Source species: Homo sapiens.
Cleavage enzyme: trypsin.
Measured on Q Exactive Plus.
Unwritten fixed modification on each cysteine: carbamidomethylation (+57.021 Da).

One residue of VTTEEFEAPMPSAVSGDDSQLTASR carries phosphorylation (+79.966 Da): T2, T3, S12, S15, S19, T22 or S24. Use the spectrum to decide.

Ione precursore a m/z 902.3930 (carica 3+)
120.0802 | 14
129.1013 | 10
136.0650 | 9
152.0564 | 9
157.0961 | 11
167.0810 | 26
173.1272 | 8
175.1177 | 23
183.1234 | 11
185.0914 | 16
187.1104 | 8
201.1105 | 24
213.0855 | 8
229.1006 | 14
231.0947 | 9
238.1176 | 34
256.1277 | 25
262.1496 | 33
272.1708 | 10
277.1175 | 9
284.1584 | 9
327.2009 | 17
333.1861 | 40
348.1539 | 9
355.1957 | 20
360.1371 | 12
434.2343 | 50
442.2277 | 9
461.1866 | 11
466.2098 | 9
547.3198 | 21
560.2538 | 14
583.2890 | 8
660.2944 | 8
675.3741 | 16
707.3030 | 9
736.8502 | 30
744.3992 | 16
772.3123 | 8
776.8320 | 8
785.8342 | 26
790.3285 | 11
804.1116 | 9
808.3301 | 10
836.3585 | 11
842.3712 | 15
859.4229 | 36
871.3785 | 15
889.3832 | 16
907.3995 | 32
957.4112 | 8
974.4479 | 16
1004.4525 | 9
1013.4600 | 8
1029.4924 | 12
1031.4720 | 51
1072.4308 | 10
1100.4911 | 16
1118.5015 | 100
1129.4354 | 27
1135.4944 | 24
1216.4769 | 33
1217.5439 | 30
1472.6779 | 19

So it is S19: VTTEEFEAPMPSAVSGDDS(ph)QLTASR. Modification at S19 explains y(4) at 434.2343, y(5) at 547.3198 and y(6) at 675.3741; modification at T22 does not. A modification at S19 accounts for y(8) at 957.4112, y(9) at 1072.4308 and y(10) at 1129.4354, whereas one at S15 does not. S19, not S24, is consistent with y(2) at 262.1496, y(3) at 333.1861 and y(4) at 434.2343.

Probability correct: 99%
Fragment ions:
* 120.0802 = F immonium
* 157.0961 = int(PS-CO)
* 167.0810 = int(PS-H2O)
* 173.1272 = a(2)
* 175.1177 = y(1)
* 185.0914 = int(PS)
* 213.0855 = int(TE-H2O)
* 229.1006 = int(PM)
* 231.0947 = int(TE)
* 238.1176 = int(PSA-H2O)
* 256.1277 = int(PSA)
* 262.1496 = y(2)
* 277.1175 = int(EF)
* 284.1584 = b(3)-H2O
* 333.1861 = y(3)
* 348.1539 = int(FEA)
* 355.1957 = int(PSAV)
* 360.1371 = int(TEE)
* 434.2343 = y(4)
* 442.2277 = int(PSAVS)
* 461.1866 = int(TTEE)
* 547.3198 = y(5)
* 560.2538 = b(5)
* 583.2890 = int(PMPSAV)
* 675.3741 = y(6)
* 736.8502 = y(15)-H3PO4²⁺
* 744.3992 = y(7)-H3PO4
* 776.8320 = y(15)-H2O²⁺
* 785.8342 = y(15)²⁺
* 836.3585 = b(7)
* 842.3712 = y(7)
* 859.4229 = y(8)-H3PO4
* 889.3832 = b(8)-H2O
* 907.3995 = b(8)
* 957.4112 = y(8)
* 974.4479 = y(9)-H3PO4
* 1004.4525 = b(9)
* 1031.4720 = y(10)-H3PO4
* 1072.4308 = y(9)
* 1118.5015 = y(11)-H3PO4
* 1129.4354 = y(10)
* 1135.4944 = b(10)
* 1216.4769 = y(11)
* 1472.6779 = y(15)-H3PO4